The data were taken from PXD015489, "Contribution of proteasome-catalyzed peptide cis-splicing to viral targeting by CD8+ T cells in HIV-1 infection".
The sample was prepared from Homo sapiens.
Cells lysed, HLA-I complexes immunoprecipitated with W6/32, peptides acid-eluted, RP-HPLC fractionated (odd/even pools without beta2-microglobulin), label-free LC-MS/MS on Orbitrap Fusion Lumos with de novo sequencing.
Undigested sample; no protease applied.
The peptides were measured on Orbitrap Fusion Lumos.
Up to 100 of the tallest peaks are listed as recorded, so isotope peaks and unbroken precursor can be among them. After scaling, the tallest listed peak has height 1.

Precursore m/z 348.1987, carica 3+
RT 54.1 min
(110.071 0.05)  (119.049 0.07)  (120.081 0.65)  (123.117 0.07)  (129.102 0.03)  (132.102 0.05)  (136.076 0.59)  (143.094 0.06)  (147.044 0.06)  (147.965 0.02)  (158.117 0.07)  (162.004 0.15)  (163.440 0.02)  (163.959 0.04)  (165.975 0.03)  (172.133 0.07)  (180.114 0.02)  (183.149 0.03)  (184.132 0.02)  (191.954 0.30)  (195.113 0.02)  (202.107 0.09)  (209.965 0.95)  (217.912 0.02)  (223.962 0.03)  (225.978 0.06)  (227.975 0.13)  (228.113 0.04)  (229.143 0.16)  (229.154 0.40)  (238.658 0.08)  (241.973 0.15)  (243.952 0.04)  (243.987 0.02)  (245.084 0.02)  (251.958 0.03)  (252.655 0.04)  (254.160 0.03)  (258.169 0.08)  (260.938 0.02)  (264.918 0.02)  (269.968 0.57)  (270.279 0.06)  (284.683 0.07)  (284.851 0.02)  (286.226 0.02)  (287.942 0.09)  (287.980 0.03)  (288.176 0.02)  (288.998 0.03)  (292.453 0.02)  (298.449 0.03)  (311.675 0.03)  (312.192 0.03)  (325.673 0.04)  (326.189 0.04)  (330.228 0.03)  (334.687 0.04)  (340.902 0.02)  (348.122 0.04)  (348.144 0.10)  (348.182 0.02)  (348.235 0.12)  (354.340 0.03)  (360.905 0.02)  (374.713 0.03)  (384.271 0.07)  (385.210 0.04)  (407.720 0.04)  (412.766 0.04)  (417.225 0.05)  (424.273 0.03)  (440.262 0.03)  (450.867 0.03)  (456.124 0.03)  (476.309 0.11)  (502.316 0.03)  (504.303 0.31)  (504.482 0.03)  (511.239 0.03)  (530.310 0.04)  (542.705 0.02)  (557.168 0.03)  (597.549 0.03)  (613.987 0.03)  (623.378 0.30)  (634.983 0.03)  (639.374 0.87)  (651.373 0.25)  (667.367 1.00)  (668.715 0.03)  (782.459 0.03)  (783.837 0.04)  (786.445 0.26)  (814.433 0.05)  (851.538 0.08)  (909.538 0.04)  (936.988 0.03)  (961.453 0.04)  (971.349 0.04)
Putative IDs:
1. YPRIHFPL | confident
Theoretical neutral mass: 1041.5760 Da
Mass error: -1.6 ppm
Share of listed intensity explained: 42%
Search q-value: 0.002
Peak annotations: 132.10 is y1 +L | 229.15 is y2 +P | 782.46 is y6 | 440.26 is y7++ +P | 417.23 is b3 +YPR | 530.31 is b4 +I | 667.37 is b5 +H | 814.43 is b6 +F | 407.72 is b6++ | 325.67 is b5-NH3++ | 639.37 is a5 | 504.30 is internal PRIH | 651.37 is internal PRIHF | 110.07 is immonium H | 120.08 is immonium F | 136.08 is immonium Y